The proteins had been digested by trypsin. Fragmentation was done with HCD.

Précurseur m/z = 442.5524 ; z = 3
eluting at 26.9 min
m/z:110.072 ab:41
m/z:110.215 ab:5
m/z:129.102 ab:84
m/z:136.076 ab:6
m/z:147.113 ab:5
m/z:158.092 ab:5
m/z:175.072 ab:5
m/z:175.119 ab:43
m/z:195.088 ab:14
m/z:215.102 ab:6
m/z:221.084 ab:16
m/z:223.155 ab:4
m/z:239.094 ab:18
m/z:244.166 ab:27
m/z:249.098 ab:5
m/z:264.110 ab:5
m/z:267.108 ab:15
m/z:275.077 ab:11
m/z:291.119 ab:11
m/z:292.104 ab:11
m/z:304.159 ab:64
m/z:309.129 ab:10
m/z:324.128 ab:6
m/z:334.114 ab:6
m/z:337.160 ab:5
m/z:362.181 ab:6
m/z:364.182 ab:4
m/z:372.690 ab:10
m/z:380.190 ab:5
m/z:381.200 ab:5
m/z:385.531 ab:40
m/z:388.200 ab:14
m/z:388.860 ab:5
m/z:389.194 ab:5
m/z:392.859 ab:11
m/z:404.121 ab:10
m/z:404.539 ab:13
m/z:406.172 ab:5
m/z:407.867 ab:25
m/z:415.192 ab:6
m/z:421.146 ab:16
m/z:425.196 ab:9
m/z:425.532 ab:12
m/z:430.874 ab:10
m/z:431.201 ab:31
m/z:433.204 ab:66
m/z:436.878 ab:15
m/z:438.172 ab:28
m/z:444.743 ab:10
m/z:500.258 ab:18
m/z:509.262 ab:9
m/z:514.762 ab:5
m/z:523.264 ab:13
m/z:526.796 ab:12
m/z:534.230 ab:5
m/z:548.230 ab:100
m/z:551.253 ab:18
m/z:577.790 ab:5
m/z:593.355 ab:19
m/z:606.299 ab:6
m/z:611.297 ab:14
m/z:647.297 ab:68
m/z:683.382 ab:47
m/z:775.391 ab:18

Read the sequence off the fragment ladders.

The neutral mass is 1324.635 Da for the 3+ precursor at m/z 442.5524.

y series | from C-terminus | start H2O + H+ (19.018):
y1 175.119: +156.101 = R
y2 304.159: +129.040 = E
y3 433.204: +129.045 = E
y4 548.230: +115.026 = D
y5 647.297: +99.067 = V
y6 775.391: +128.094 = K
The whole peptide (MH+) lies 550.25 above the last y ion, matching a gap, not read here

In the b series, reading runs from the N-terminus and begins at a proton (1.007):
b? 309.129: +308.122 = a gap, not read here
b? 438.172: +129.043 = E
b? 551.253: +113.081 = L/I

Result: [gap 308.122]ELKVDEER, incomplete where a mass is shown. I and L are not distinguished.

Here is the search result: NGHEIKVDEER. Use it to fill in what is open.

NGH accounts for the 308.122 gap (calc. 308.123).
Peptide mass: 1324.637 Da (calculated).

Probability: 0.99
What each peak is:
- 175.12: y1
- 304.16: y2
- 433.20: y3
- 548.23: y4
- 647.30: y5
- 775.39: y6
- 388.20: y6^2+
- 444.74: y7^2+
- 509.26: y8^2+
- 577.79: y9^2+
- 385.53: y9^3+
- 606.30: y10^2+
- 404.54: y10^3+
- 309.13: b3
- 438.17: b4
- 551.25: b5
- 158.09: y1-NH3
- 415.19: y3-H2O
- 500.26: y8-H2O^2+
- 291.12: b3-H2O
- 292.10: b3-NH3
- 421.15: b4-NH3
- 534.23: b5-NH3
- 381.20: b7-NH3^2+
- 523.26: a5
- 436.88: precursor-NH3^3+
- 195.09: internal-GH
- 215.10: internal-VD
- 249.10: internal-HE-H2O
- 267.11: internal-HE
- 324.13: internal-GHE
- 362.18: internal-HEI-H2O
- 380.19: internal-HEI
- 110.07: imm(H)